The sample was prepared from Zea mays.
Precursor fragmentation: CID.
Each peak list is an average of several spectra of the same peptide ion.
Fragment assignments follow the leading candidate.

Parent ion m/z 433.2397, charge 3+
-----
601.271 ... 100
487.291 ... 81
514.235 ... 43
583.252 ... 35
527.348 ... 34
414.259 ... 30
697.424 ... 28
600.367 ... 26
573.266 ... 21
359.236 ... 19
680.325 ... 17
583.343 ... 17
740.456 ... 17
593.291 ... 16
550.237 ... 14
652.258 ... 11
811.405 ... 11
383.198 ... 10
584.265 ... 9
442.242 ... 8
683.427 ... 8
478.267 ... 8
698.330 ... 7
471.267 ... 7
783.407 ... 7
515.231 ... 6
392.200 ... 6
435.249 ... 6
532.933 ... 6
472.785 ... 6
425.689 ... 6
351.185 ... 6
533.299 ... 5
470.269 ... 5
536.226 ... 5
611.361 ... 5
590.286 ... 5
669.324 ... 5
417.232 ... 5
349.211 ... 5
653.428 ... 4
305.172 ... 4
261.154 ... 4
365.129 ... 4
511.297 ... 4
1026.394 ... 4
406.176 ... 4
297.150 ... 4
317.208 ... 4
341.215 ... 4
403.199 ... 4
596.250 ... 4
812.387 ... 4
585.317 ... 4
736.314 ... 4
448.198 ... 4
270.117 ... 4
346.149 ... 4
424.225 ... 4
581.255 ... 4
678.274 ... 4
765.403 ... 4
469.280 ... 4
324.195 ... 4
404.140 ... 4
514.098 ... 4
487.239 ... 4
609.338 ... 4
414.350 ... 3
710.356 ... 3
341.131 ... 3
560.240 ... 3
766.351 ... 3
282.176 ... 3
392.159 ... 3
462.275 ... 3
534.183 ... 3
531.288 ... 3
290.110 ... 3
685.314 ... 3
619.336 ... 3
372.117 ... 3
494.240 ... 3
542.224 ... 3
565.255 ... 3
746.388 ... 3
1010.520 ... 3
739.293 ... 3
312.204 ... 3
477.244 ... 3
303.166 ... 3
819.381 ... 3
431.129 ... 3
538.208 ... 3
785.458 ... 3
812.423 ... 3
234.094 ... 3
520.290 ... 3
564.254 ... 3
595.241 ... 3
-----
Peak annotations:
349.211 y6++
359.236 y3+
383.198 b3+
469.280 y4-H2O+
470.269 y4-NH3+
487.291 y4+
514.235 b4+
515.231 b4+ 13C
542.224 PEMSP internal
573.266 a5+
583.252 b5-H2O+
583.343 y5-NH3+
584.265 b5-H2O+ 13C
600.367 y5+
601.271 b5+
680.325 b6-H2O+
697.424 y6+
698.330 b6+
783.407 a7+
811.405 b7+
1010.520 b9+
Possible peptides:
#1 RPEMSPLQAIR [almost certain]
Modified residues: none
Chemical formula: C55H96N18O16S
Matched intensity: 52%
Cleavages seen: 7 of 10
Order not shown by the fragments: R1-E3, I10-R11